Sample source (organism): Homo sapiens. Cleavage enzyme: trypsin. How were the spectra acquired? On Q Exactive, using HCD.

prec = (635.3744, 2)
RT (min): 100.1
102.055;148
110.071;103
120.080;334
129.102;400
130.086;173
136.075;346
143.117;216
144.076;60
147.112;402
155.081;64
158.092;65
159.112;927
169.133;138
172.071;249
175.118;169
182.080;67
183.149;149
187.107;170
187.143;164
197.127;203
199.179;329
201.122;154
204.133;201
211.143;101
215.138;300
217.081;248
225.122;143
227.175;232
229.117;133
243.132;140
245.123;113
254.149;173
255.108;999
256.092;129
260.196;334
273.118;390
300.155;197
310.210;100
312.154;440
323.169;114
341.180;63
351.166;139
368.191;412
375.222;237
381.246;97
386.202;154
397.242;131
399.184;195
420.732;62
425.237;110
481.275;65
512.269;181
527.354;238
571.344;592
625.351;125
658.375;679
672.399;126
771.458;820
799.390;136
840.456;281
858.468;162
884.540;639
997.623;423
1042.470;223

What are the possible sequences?
NGTLILSPVDIK
Confidence: 99%

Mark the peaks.
129.10 [y1-H2O] | 130.09 [y1-NH3] | 144.08 [a2] | 147.11 [y1] | 169.13 [internal-PV-CO] | 172.07 [b2] | 187.14 [internal-TL-CO] | 197.13 [internal-PV] | 199.18 [internal-LI-CO] | 201.12 [internal-LS] | 215.14 [internal-TL] | 227.18 [internal-LI] | 229.12 [internal-DI] | 245.12 [a3] | 255.11 [b3-H2O] | 256.09 [b3-NH3] | 260.20 [y2] | 273.12 [b3] | 312.15 [internal-PVD] | 368.19 [b4-H2O] | 375.22 [y3] | 386.20 [b4] | 397.24 [internal-LSPV] | 399.18 [internal-SPVD] | 425.24 [internal-PVDI] | 481.28 [b5-H2O] | 571.34 [y5] | 658.38 [y6] | 771.46 [y7] | 884.54 [y8] | 997.62 [y9]

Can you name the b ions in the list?
b2, b3 and b4.

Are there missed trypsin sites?
No site was missed.

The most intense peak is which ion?
The ion b3-H2O gives the peak at m/z 255.108; it corresponds to the first 3 residues (NGT), charge 1+ after loss of water.

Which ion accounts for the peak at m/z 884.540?
The peak at m/z 884.540 comes from y8, that is, the last 8 residues (ILSPVDIK), charge 1+.